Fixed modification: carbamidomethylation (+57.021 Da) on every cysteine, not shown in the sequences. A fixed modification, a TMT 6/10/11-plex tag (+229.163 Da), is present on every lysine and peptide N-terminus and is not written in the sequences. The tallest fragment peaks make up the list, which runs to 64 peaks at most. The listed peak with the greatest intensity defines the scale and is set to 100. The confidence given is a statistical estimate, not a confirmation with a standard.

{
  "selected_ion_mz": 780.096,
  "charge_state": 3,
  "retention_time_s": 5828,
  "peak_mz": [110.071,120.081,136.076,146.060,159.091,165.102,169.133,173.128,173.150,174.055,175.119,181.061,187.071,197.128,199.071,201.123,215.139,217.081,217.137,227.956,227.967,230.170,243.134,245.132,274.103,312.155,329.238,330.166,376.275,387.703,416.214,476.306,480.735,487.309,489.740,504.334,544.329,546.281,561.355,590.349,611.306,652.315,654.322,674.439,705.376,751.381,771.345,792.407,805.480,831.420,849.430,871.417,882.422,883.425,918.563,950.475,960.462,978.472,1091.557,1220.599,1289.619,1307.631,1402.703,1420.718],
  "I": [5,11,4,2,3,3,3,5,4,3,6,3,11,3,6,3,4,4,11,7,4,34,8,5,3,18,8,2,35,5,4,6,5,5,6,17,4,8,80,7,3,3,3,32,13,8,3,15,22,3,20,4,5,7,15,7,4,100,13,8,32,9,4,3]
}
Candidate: VFNDSGEIESIIMLGQK (0.99)
Modifications: only the fixed ones
Monoisotopic mass: 2337.2656 Da
Intensity explained: 84%
Bond coverage: 16 of 16
Protein match: DNA-binding protein modulo (mod, P13469)
Taxon: Drosophila melanogaster
Order not shown by the fragments: none
Peak assignments: 120.081 (imm(F)), 173.128 (internal SI-CO), 187.071 (internal GE), 199.071 (internal ES-H2O), 201.123 (internal SI), 215.139 (internal EI-CO), 217.081 (internal ES), 217.137 (internal IM-CO), 230.170 (whole tag), 243.134 (internal EI), 245.132 (internal IM), 274.103 (internal SGE), 312.155 (internal IES-H2O), 329.238 (b1), 330.166 (internal IES), 376.275 (y1), 476.306 (b2), 487.309 (y2-NH3), 504.334 (y2), 544.329 (y3-NH3), 561.355 (y3), 590.349 (b3), 674.439 (y4), 705.376 (b4), 792.407 (b5), 805.480 (y5), 831.420 (b6-H2O), 849.430 (b6), 918.563 (y6), 950.475 (a7), 960.462 (b7-H2O), 978.472 (b7), 1091.557 (b8), 1220.599 (b9), 1289.619 (b10-H2O), 1307.631 (b10), 1402.703 (b11-H2O), 1420.718 (b11)

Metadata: Taxon: Drosophila melanogaster. Sample details: material: embryos; time: 18-24 h after egg laying; extract: anti-HA immunoprecipitation; mixed conditions: BRWD3-HA IP and Oregon-R control IP, 3 replicates each. Digestion was done with trypsin. How were the spectra acquired? On Orbitrap Fusion, using HCD.